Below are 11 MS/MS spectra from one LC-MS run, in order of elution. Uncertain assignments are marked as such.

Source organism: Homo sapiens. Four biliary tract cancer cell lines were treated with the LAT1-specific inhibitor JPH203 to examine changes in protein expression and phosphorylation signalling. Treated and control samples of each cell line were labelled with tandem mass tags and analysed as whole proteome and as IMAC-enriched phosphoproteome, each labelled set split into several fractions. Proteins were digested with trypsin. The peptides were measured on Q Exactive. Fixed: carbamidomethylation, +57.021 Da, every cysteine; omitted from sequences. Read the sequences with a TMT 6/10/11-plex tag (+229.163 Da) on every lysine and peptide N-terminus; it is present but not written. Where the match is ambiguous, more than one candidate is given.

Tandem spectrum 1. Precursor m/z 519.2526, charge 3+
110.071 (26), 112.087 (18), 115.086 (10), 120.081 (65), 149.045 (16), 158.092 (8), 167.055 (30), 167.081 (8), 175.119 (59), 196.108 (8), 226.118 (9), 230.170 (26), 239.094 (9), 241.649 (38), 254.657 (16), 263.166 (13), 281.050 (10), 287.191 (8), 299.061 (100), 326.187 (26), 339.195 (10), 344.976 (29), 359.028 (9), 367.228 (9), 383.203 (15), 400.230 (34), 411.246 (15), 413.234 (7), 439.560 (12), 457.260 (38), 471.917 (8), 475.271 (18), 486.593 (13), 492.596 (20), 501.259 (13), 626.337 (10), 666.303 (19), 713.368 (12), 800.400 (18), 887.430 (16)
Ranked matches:
#1 GTS[+79.9663]PSSSSRPQR, 75%
#2 GT[+79.9663]SPSSSSRPQR, 15%
Localization is not certain.
Protein: Nuclear pore complex protein Nup93 (NUP93, Q8N1F7)
Marked peaks, taking the likeliest candidate:
110.071 26 unknown
112.087 18 imm. R-NH3
115.086 10 unknown
120.081 65 unknown
149.045 16 unknown
158.092 8 y1-NH3
167.055 30 unknown
167.081 8 unknown
175.119 59 y1
196.108 8 unknown
226.118 9 unknown
230.170 26 intact tag
239.094 9 unknown
241.649 38 unknown
254.657 16 unknown
263.166 13 unknown
281.050 10 unknown
287.191 8 b1
299.061 100 unknown
326.187 26 unknown
339.195 10 unknown
344.976 29 unknown
359.028 9 unknown
367.228 9 unknown
383.203 15 y3-NH3
400.230 34 y3
411.246 15 unknown
413.234 7 unknown
439.560 12 unknown
457.260 38 b3-H3PO4
471.917 8 unknown
475.271 18 unknown
486.593 13 precursor-H3PO4^3
492.596 20 unknown
501.259 13 y9^2
626.337 10 y5-NH3
666.303 19 unknown
713.368 12 y6-NH3
800.400 18 y7-NH3
887.430 16 y8-NH3

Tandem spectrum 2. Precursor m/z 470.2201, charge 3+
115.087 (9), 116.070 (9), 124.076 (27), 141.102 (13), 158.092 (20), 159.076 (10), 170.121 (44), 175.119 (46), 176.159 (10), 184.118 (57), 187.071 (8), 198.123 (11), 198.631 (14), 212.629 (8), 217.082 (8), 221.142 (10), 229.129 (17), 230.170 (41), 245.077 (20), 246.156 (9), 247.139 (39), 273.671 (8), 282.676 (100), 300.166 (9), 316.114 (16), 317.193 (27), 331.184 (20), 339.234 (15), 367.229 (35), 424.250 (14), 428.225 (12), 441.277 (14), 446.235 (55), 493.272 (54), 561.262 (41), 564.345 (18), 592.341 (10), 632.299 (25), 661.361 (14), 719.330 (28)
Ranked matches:
#1 HGS[+79.9663]VSADEAAR, 99%
Theoretical neutral mass: 1407.6347 Da
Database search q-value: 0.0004
Protein: Ceroid-lipofuscinosis neuronal protein 6 (CLN6, Q9NWW5)
Order not shown by the fragments: S3-V4
Marked peaks:
115.087 9 unknown
116.070 9 unknown
124.076 27 unknown
141.102 13 unknown
158.092 20 y1-NH3
159.076 10 internal-SA
170.121 44 unknown
175.119 46 y1
176.159 10 unknown
184.118 57 b1^2
187.071 8 internal-AD
198.123 11 unknown
198.631 14 unknown
212.629 8 b2^2
217.082 8 internal-DE-CO
221.142 10 unknown
229.129 17 y2-NH3
230.170 41 intact tag
245.077 20 internal-DE
246.156 9 y2
247.139 39 b3-H3PO4^2
273.671 8 unknown
282.676 100 unknown
300.166 9 y3-NH3
316.114 16 internal-ADE
317.193 27 y3
331.184 20 unknown
339.234 15 a1
367.229 35 b1
424.250 14 b2
428.225 12 y4-H2O
441.277 14 unknown
446.235 55 y4
493.272 54 b3-H3PO4
561.262 41 y5
564.345 18 unknown
592.341 10 b4-H3PO4
632.299 25 y6
661.361 14 unknown
719.330 28 y7

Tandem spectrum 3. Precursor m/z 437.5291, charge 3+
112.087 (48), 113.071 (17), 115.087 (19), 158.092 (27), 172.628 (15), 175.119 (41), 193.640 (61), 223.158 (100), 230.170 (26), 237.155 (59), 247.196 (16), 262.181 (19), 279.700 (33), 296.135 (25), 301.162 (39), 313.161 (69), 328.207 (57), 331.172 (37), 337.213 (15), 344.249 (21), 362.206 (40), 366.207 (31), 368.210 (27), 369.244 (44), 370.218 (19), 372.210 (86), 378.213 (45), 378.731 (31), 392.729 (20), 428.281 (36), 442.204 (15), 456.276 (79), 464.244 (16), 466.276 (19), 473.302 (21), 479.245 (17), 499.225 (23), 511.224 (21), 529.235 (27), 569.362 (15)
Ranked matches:
#1 RSIS[+79.9663]ESS[+79.9663]R, 80%
#2 RSIS[+79.9663]ES[+79.9663]SR, 20%
Localization is not certain.
Protein: Pinin (PNN, Q9H307)
Marked peaks, taking the likeliest candidate:
112.087 48 imm. R-NH3
113.071 17 unknown
115.087 19 unknown
158.092 27 y1-NH3
172.628 15 unknown
175.119 41 y1
193.640 61 b1^2
223.158 100 unknown
230.170 26 intact tag
237.155 59 b2^2
247.196 16 unknown
262.181 19 unknown
279.700 33 unknown
296.135 25 unknown
301.162 39 unknown
313.161 69 unknown
328.207 57 b4-H3PO4^2
331.172 37 y3-H3PO4
337.213 15 unknown
344.249 21 unknown
362.206 40 unknown
366.207 31 unknown
368.210 27 unknown
369.244 44 unknown
370.218 19 unknown
372.210 86 unknown
378.213 45 unknown
378.731 31 unknown
392.729 20 b5-H3PO4^2
428.281 36 unknown
442.204 15 unknown
456.276 79 b2-NH3
464.244 16 unknown
466.276 19 unknown
473.302 21 b2
479.245 17 unknown
499.225 23 unknown
511.224 21 unknown
529.235 27 unknown
569.362 15 b3-NH3

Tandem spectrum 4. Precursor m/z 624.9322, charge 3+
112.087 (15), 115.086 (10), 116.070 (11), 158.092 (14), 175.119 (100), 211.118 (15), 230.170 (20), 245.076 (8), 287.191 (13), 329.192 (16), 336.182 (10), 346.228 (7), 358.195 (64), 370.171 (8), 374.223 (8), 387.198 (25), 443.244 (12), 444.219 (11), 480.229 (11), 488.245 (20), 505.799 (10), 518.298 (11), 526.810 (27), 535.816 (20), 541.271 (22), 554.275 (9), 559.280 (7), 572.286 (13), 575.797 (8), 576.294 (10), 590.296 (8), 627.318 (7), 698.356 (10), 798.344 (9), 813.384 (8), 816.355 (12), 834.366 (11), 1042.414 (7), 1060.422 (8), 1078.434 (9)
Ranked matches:
#1 GSS[+79.9663]EEDEDARTPDR, 98%
Theoretical neutral mass: 1871.7737 Da
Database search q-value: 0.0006
Protein: LEM domain-containing protein 2 (LEMD2, Q8NC56)
Order not shown by the fragments: S3-D6, E7-D8, A9-R10, P12-D13
Marked peaks:
112.087 15 imm. R-NH3
115.086 10 unknown
116.070 11 unknown
158.092 14 y1-NH3
175.119 100 y1
211.118 15 unknown
230.170 20 intact tag
245.076 8 internal-ED
287.191 13 b1
329.192 16 internal-ART
336.182 10 unknown
346.228 7 a2
358.195 64 y6^2
370.171 8 y3-NH3
374.223 8 b2
387.198 25 y3
443.244 12 b3-H3PO4
444.219 11 internal-DART
480.229 11 y8^2
488.245 20 y4
505.799 10 unknown
518.298 11 unknown
526.810 27 unknown
535.816 20 unknown
541.271 22 unknown
554.275 9 unknown
559.280 7 unknown
572.286 13 b4-H3PO4
575.797 8 unknown
576.294 10 unknown
590.296 8 unknown
627.318 7 y5-NH3
698.356 10 y6-NH3
798.344 9 unknown
813.384 8 y7-NH3
816.355 12 b6-H3PO4
834.366 11 unknown
1042.414 7 unknown
1060.422 8 b8-H3PO4
1078.434 9 unknown

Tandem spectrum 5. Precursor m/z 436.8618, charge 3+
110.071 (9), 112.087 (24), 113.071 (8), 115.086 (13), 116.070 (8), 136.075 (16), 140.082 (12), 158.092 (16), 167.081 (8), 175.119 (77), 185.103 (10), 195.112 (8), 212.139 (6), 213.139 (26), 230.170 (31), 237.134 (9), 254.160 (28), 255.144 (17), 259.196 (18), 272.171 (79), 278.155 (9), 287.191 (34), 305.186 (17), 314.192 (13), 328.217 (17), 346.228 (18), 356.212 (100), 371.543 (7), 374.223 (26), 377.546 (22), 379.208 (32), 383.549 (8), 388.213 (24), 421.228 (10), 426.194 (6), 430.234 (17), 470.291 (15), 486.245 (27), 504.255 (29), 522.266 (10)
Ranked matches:
#1 GS[+79.9663]PRYS[+79.9663]PR, 95%
Theoretical neutral mass: 1307.5628 Da
Protein: Serine/arginine-rich splicing factor 1 (SRSF1, Q07955)
Order not shown by the fragments: S2-S6
Marked peaks:
110.071 9 unknown
112.087 24 imm. R-NH3
113.071 8 unknown
115.086 13 unknown
116.070 8 unknown
136.075 16 imm. Y
140.082 12 unknown
158.092 16 y1-NH3
167.081 8 unknown
175.119 77 y1
185.103 10 unknown
195.112 8 unknown
212.139 6 unknown
213.139 26 unknown
230.170 31 intact tag
237.134 9 unknown
254.160 28 y2-H2O
255.144 17 y2-NH3
259.196 18 a1
272.171 79 y2
278.155 9 unknown
287.191 34 b1
305.186 17 b4-H3PO4^2
314.192 13 unknown
328.217 17 unknown
346.228 18 unknown
356.212 100 b2-H3PO4
371.543 7 unknown
374.223 26 unknown
377.546 22 unknown
379.208 32 y6-H3PO4^2
383.549 8 unknown
388.213 24 unknown
421.228 10 unknown
426.194 6 a2
430.234 17 unknown
470.291 15 unknown
486.245 27 unknown
504.255 29 y4-H3PO4
522.266 10 unknown

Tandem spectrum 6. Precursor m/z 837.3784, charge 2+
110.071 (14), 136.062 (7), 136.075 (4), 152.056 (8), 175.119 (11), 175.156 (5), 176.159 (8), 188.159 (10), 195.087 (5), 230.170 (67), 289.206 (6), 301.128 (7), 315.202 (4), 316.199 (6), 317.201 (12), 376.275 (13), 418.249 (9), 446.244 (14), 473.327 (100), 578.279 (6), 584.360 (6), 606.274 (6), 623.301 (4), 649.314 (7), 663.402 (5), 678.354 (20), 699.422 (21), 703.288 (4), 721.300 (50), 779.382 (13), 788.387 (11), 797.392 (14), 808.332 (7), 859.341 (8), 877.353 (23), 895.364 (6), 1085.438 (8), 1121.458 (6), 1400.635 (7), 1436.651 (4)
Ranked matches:
#1 SECDSS[+79.9663]PEPK, 98%
Theoretical neutral mass: 1672.7421 Da
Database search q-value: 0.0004
Protein: Serine/arginine repetitive matrix protein 2 (SRRM2, Q9UQ35)
Order not shown by the fragments: P7-E8
Marked peaks:
110.071 14 unknown
136.062 7 unknown
136.075 4 unknown
152.056 8 unknown
175.119 11 unknown
175.156 5 unknown
176.159 8 unknown
188.159 10 unknown
195.087 5 unknown
230.170 67 intact tag
289.206 6 a1
301.128 7 unknown
315.202 4 unknown
316.199 6 unknown
317.201 12 b1
376.275 13 y1
418.249 9 a2
446.244 14 b2
473.327 100 y2
578.279 6 a3
584.360 6 y3-H2O
606.274 6 b3
623.301 4 unknown
649.314 7 unknown
663.402 5 unknown
678.354 20 unknown
699.422 21 y4
703.288 4 b4-H2O
721.300 50 b4
779.382 13 unknown
788.387 11 precursor-H3PO4^2
797.392 14 unknown
808.332 7 b5
859.341 8 unknown
877.353 23 b6-H3PO4
895.364 6 unknown
1085.438 8 unknown
1121.458 6 unknown
1400.635 7 unknown
1436.651 4 unknown

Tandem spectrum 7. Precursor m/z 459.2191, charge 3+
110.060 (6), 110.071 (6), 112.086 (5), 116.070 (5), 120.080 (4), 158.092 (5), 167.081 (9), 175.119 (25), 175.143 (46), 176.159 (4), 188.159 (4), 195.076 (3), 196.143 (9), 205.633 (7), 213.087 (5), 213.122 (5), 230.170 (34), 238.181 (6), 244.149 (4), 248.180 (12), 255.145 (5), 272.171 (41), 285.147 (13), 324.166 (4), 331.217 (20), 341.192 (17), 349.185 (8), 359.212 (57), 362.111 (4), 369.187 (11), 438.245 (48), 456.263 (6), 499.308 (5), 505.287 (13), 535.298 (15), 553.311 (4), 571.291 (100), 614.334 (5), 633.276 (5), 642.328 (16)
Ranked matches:
#1 EPDATPPS[+79.9663]PR, 99%
Theoretical neutral mass: 1374.6384 Da
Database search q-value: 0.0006
Protein: DNA excision repair protein ERCC-5 (ERCC5, P28715)
Order not shown by the fragments: P6-S8
Marked peaks:
110.060 6 unknown
110.071 6 unknown
112.086 5 imm. R-NH3
116.070 5 unknown
120.080 4 unknown
158.092 5 y1-NH3
167.081 9 unknown
175.119 25 y1
175.143 46 unknown
176.159 4 unknown
188.159 4 unknown
195.076 3 unknown
196.143 9 unknown
205.633 7 unknown
213.087 5 internal-PD
213.122 5 unknown
230.170 34 intact tag
238.181 6 unknown
244.149 4 unknown
248.180 12 unknown
255.145 5 y2-NH3
272.171 41 y2
285.147 13 unknown
324.166 4 unknown
331.217 20 a1
341.192 17 y3-H3PO4
349.185 8 unknown
359.212 57 b1
362.111 4 internal-PPS[+79.9663]
369.187 11 unknown
438.245 48 y4-H3PO4
456.263 6 b2
499.308 5 unknown
505.287 13 unknown
535.298 15 y5-H3PO4
553.311 4 unknown
571.291 100 b3
614.334 5 a4
633.276 5 y5
642.328 16 b4

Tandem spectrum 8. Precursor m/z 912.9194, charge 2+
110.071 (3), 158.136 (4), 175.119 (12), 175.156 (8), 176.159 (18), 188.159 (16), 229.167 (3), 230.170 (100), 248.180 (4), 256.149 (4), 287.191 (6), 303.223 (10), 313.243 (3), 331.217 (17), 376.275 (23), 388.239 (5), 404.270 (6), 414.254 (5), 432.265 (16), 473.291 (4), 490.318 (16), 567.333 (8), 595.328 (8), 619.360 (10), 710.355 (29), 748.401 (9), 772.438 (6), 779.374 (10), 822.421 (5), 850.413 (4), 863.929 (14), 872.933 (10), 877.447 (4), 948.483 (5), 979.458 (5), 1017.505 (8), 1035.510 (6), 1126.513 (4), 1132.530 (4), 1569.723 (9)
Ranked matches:
#1 TTYDS[+79.9663]AEEENK, 99%
Theoretical neutral mass: 1823.8232 Da
Protein: Claspin (CLSPN, Q9HAW4)
Order not shown by the fragments: none
Marked peaks:
110.071 3 unknown
158.136 4 unknown
175.119 12 unknown
175.156 8 unknown
176.159 18 unknown
188.159 16 unknown
229.167 3 unknown
230.170 100 intact tag
248.180 4 unknown
256.149 4 unknown
287.191 6 unknown
303.223 10 a1
313.243 3 unknown
331.217 17 b1
376.275 23 y1
388.239 5 unknown
404.270 6 a2
414.254 5 b2-H2O
432.265 16 b2
473.291 4 y2-NH3
490.318 16 y2
567.333 8 a3
595.328 8 b3
619.360 10 y3
710.355 29 b4
748.401 9 y4
772.438 6 unknown
779.374 10 b5-H3PO4
822.421 5 unknown
850.413 4 b6-H3PO4
863.929 14 precursor-H3PO4^2
872.933 10 unknown
877.447 4 y5
948.483 5 y6
979.458 5 b7-H3PO4
1017.505 8 y7-H3PO4
1035.510 6 unknown
1126.513 4 unknown
1132.530 4 y8-H3PO4
1569.723 9 unknown

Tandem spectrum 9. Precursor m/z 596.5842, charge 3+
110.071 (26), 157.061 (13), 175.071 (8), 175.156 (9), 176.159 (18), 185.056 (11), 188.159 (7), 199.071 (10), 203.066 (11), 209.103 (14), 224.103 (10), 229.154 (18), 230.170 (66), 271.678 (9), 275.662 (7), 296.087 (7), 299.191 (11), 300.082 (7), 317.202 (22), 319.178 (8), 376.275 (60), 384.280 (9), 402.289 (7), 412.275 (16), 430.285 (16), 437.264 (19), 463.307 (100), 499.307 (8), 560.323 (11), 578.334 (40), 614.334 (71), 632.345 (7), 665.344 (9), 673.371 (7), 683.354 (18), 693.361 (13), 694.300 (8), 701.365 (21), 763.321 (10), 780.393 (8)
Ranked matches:
#1 SLS[+79.9663]DSES[+79.9663]DDSK, 45%
#2 SLSDS[+79.9663]ES[+79.9663]DDSK, 30%
#3 SLS[+79.9663]DS[+79.9663]ESDDSK, 25%
Localization is not certain.
Protein: Chromobox protein homolog 3 (CBX3, Q13185)
Marked peaks, taking the likeliest candidate:
110.071 26 unknown
157.061 13 unknown
175.071 8 internal-DS-CO
175.156 9 unknown
176.159 18 unknown
185.056 11 internal-DS-H2O
188.159 7 unknown
199.071 10 unknown
203.066 11 internal-DS
209.103 14 unknown
224.103 10 unknown
229.154 18 unknown
230.170 66 intact tag
271.678 9 unknown
275.662 7 unknown
296.087 7 unknown
299.191 11 unknown
300.082 7 unknown
317.202 22 b1
319.178 8 unknown
376.275 60 y1
384.280 9 unknown
402.289 7 a2
412.275 16 b2-H2O
430.285 16 b2
437.264 19 unknown
463.307 100 y2
499.307 8 b3-H3PO4
560.323 11 y3-H2O
578.334 40 y3
614.334 71 b4-H3PO4
632.345 7 unknown
665.344 9 unknown
673.371 7 unknown
683.354 18 unknown
693.361 13 y4
694.300 8 b4-H2O
701.365 21 b5-H3PO4
763.321 10 unknown
780.393 8 unknown

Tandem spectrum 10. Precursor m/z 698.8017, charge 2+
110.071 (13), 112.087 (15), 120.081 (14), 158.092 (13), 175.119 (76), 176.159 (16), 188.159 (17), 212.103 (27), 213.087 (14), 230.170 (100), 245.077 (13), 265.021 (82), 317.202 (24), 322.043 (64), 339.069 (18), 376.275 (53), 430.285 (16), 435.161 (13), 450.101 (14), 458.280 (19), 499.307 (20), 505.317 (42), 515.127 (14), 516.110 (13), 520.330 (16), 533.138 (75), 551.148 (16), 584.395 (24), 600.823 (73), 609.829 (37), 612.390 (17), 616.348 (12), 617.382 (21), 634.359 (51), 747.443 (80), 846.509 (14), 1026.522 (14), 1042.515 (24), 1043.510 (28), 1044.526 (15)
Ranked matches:
#1 SLS[+79.9663]LES[+79.9663]TDR, 65%
#2 SLS[+79.9663]LEST[+79.9663]DR, 20%
Localization is not certain.
Protein: Serine/threonine-protein kinase MRCK alpha (CDC42BPA, Q5VT25)
Marked peaks, taking the likeliest candidate:
110.071 13 unknown
112.087 15 imm. R-NH3
120.081 14 unknown
158.092 13 y1-NH3
175.119 76 y1
176.159 16 unknown
188.159 17 unknown
212.103 27 unknown
213.087 14 unknown
230.170 100 intact tag
245.077 13 unknown
265.021 82 unknown
317.202 24 b1
322.043 64 unknown
339.069 18 unknown
376.275 53 unknown
430.285 16 b2
435.161 13 unknown
450.101 14 unknown
458.280 19 unknown
499.307 20 b3-H3PO4
505.317 42 unknown
515.127 14 unknown
516.110 13 unknown
520.330 16 unknown
533.138 75 unknown
551.148 16 unknown
584.395 24 unknown
600.823 73 unknown
609.829 37 unknown
612.390 17 b4-H3PO4
616.348 12 unknown
617.382 21 unknown
634.359 51 unknown
747.443 80 unknown
846.509 14 unknown
1026.522 14 unknown
1042.515 24 unknown
1043.510 28 unknown
1044.526 15 unknown

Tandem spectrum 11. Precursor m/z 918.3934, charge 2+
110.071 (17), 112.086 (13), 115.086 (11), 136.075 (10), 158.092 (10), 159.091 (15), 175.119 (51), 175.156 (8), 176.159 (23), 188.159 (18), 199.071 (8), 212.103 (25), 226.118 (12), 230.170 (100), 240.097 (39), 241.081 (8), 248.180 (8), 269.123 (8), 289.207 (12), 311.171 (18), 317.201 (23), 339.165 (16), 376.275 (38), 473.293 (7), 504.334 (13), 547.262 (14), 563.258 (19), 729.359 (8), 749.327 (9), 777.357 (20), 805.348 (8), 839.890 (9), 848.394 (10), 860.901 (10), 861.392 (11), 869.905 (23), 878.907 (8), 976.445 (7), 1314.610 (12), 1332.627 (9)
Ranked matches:
#1 SFS[+79.9663]EDREEGWER, 85%
#2 S[+79.9663]FSEDREEGWER, 5%
Localization is not certain.
Theoretical neutral mass: 1834.7726 Da
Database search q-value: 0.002
Protein: Microtubule-associated serine/threonine-protein kinase 3 (MAST3, O60307)
Order not shown by the fragments: F2-R6, G9-E11
Marked peaks, taking the likeliest candidate:
110.071 17 unknown
112.086 13 imm. R-NH3
115.086 11 unknown
136.075 10 unknown
158.092 10 y1-NH3
159.091 15 imm. W
175.119 51 y1
175.156 8 unknown
176.159 23 unknown
188.159 18 unknown
199.071 8 unknown
212.103 25 unknown
226.118 12 unknown
230.170 100 intact tag
240.097 39 unknown
241.081 8 unknown
248.180 8 unknown
269.123 8 unknown
289.207 12 a1
311.171 18 unknown
317.201 23 b1
339.165 16 unknown
376.275 38 unknown
473.293 7 unknown
504.334 13 unknown
547.262 14 y4
563.258 19 unknown
729.359 8 unknown
749.327 9 unknown
777.357 20 b5-H3PO4
805.348 8 y6
839.890 9 unknown
848.394 10 unknown
860.901 10 unknown
861.392 11 unknown
869.905 23 unknown
878.907 8 unknown
976.445 7 unknown
1314.610 12 unknown
1332.627 9 unknown